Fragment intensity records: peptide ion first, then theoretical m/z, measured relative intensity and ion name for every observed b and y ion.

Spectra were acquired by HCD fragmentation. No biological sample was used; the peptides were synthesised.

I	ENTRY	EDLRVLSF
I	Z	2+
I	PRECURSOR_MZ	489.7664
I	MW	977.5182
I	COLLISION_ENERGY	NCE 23
166.086:69 [y1]
245.077:6 [b2]
253.118:100 [y2]
363.711:2 [b6^2+]
366.202:4 [y3]
407.227:7 [b7^2+]
465.271:2 [y4]
514.262:3 [b4]
613.330:8 [b5]
621.372:7 [y5]
726.414:50 [b6]
734.456:11 [y6]
813.446:34 [b7]
849.483:3 [y7]

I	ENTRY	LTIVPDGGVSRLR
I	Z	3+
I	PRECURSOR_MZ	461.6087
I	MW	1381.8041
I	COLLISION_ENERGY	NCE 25
175.119:2 [y1]
215.139:18 [b2]
328.223:5 [b3]
372.727:19 [y7^2+]
427.292:2 [b4]
430.241:2 [y8^2+]
478.767:96 [y9^2+]
528.301:45 [y10^2+]
584.844:100 [y11^2+]
635.367:37 [y12^2+]
956.527:2 [y9]

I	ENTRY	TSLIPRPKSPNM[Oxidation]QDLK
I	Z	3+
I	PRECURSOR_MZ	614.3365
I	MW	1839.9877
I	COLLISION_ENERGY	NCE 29
147.113:11 [y1]
189.087:20 [b2]
260.197:31 [y2]
302.171:22 [b3]
415.255:4 [b4]
431.210:5 [y7^2+]
474.726:2 [y8^2+]
596.346:2 [b11^2+]
650.318:2 [y5]
665.351:3 [y11^2+]
713.877:100 [y12^2+]
764.361:2 [y6]
770.419:30 [y13^2+]
791.406:19 [b14^2+]
826.961:36 [y14^2+]
861.413:4 [y7]
870.477:13 [y15^2+]
893.557:3 [b8]
948.445:2 [y8]
980.589:2 [b9]
1173.593:2 [y10]

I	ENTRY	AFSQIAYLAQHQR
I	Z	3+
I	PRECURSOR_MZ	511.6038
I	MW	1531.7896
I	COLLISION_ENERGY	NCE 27
175.119:2 [y1]
219.113:21 [b2]
303.178:5 [y2]
306.145:3 [b3]
320.170:2 [y5^2+]
376.712:5 [y6^2+]
434.203:2 [b4]
440.236:7 [y3]
458.243:10 [y7^2+]
493.762:30 [y8^2+]
547.287:2 [b5]
550.304:36 [y9^2+]
568.295:8 [y4]
614.333:11 [y10^2+]
639.332:18 [y5]
657.849:100 [y11^2+]
731.383:8 [y12^2+]
752.416:12 [y6]
915.480:12 [y7]
986.517:13 [y8]
1099.601:5 [y9]

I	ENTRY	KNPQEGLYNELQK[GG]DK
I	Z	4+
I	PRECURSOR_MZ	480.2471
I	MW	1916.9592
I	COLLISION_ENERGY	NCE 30
147.113:100 [y1]
243.145:29 [b2]
262.140:31 [y2]
340.198:10 [b3]
468.257:69 [b4]
494.757:14 [y7^2+]
504.278:57 [y3]
576.288:48 [y8^2+]
597.299:22 [b5]
632.336:78 [y4]
654.321:53 [b6]
745.420:52 [y5]
767.405:24 [b7]
874.463:43 [y6]
988.506:41 [y7]
1151.569:12 [y8]

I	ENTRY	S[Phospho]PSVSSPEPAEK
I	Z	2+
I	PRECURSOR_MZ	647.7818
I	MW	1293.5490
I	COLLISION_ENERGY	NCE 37
147.113:11 [y1]
265.058:18 [b2]
276.155:12 [y2]
335.674:2 [y6^2+]
347.193:7 [y3]
352.090:3 [b3]
444.245:100 [y4]
451.159:1 [b4]
573.288:4 [y5]
670.341:38 [y6]
757.373:19 [y7]
844.405:49 [y8]
943.473:18 [y9]
1030.505:5 [y10]

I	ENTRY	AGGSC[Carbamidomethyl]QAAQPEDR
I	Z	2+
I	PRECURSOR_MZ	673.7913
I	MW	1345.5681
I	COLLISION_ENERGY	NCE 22
175.119:3 [y1]
273.119:2 [b4]
290.146:5 [y2]
433.150:4 [b5]
516.241:100 [y4]
537.735:6 [y9^2+]
561.209:7 [b6]
581.251:2 [y10^2+]
609.762:6 [y11^2+]
632.246:12 [b7]
638.273:3 [y12^2+]
644.300:23 [y5]
703.283:17 [b8]
715.337:22 [y6]
786.374:14 [y7]
831.341:53 [b9]
914.433:8 [y8]
1057.437:2 [b11]
1074.463:4 [y9]
1172.464:2 [b12]

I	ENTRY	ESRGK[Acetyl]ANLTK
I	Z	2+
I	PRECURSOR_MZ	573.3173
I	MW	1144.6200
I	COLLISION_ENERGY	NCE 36
147.113:40 [y1]
248.160:46 [y2]
336.177:2 [b6^2+]
361.245:8 [y3]
373.183:2 [b3]
393.199:9 [b7^2+]
430.204:5 [b4]
449.741:10 [b8^2+]
475.287:3 [y4]
500.265:12 [b9^2+]
508.796:13 [y9^2+]
546.325:2 [y5]
600.310:11 [b5]
671.347:19 [b6]
773.452:6 [y7]
785.390:100 [b7]
898.474:30 [b8]
999.522:22 [b9]

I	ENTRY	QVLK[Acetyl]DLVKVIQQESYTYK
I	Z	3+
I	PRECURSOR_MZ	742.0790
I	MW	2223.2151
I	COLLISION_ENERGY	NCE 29
147.113:26 [y1]
228.134:32 [b2]
256.166:2 [b4^2+]
310.176:25 [y2]
341.218:24 [b3]
411.224:21 [y3]
523.743:3 [y8^2+]
574.287:9 [y4]
661.319:26 [y5]
693.867:36 [y11^2+]
739.435:4 [b6]
743.401:18 [y12^2+]
790.362:25 [y6]
799.943:25 [y13^2+]
838.503:18 [b7]
857.457:85 [y14^2+]
918.420:41 [y7]
942.509:52 [y15^2+]
999.051:100 [y16^2+]
1046.479:56 [y8]
1159.563:44 [y9]
1258.631:24 [y10]
1386.726:11 [y11]

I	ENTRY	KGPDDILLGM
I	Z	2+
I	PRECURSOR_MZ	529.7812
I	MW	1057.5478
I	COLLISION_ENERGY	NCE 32
150.058:82 [y1]
207.080:86 [y2]
320.164:10 [y3]
370.203:1 [b7^2+]
398.203:6 [b4]
513.230:12 [b5]
626.314:48 [b6]
739.398:100 [b7]
852.483:52 [b8]
909.504:20 [b9]

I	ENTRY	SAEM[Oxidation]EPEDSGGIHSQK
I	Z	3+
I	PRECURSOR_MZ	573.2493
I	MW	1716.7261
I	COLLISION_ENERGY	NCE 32
147.113:6 [y1]
159.076:30 [b2]
250.135:4 [y4^2+]
275.171:3 [y2]
288.119:14 [b3]
335.188:2 [y6^2+]
362.203:15 [y3]
363.698:4 [y7^2+]
407.214:14 [y8^2+]
435.154:8 [b4]
464.728:6 [y9^2+]
499.262:15 [y4]
529.249:4 [y10^2+]
564.197:8 [b5]
577.775:100 [y11^2+]
612.346:2 [y5]
642.297:8 [y12^2+]
669.368:5 [y6]
715.814:11 [y13^2+]
726.389:11 [y7]
780.336:7 [y14^2+]
813.421:11 [y8]
928.448:13 [y9]
1057.491:5 [y10]
1154.544:15 [y11]
1283.586:2 [y12]